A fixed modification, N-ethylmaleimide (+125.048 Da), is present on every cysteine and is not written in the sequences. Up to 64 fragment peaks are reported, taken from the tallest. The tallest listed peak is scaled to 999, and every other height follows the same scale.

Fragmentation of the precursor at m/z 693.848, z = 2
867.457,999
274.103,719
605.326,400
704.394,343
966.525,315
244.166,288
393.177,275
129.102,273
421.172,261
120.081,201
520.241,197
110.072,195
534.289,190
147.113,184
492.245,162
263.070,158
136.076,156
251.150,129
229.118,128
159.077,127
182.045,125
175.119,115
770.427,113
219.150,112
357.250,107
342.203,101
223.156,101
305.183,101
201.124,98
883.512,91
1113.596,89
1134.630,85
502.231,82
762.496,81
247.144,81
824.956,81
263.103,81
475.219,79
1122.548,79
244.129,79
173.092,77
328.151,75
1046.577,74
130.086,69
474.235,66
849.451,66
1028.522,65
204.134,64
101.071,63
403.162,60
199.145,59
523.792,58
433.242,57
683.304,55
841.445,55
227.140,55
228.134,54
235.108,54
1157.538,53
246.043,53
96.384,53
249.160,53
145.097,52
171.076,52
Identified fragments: Imm-Q (101.071) | Imm-F (120.081) | y1-H2O (129.102) | y1-NH3 (130.086) | Imm-Y (136.076) | int(AT-CO) (145.097) | y1 (147.113) | b2 (159.077) | int(AT) (173.092) | y2 (204.134) | int(FV-CO) (219.150) | int(DF-CO) (235.108) | int(FV) (247.144) | int(DF) (263.103) | b3 (274.103) | y3 (305.183) | a4 (393.177) | b4-H2O (403.162) | b4 (421.172) | y4 (433.242) | a5 (492.245) | b5-H2O (502.231) | b5 (520.241) | y5 (534.289) | y6 (605.326) | b6 (683.304) | y7 (704.394) | y8-H2O (849.451) | y8 (867.457) | y9 (966.525) | y10 (1113.596)
Likeliest peptide: TGDFVYVATQTGK
ID confidence: 0.99
Modifications: none; Elemental formula: C62H95N15O21; Calculated mass: 1385.6827 Da; Share of listed intensity explained: 66%; Bond coverage: 11 of 12; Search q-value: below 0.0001; Observed mass: 1385.681 Da

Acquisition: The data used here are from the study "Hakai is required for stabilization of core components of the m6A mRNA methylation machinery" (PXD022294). The origin of the sample is Drosophila melanogaster. Conditions of this sample: strain: S2R+; material: cells; genotype: control knockdown (lacZ dsRNA). The proteins had been digested by trypsin. Which instrument and fragmentation? Q Exactive Plus and HCD.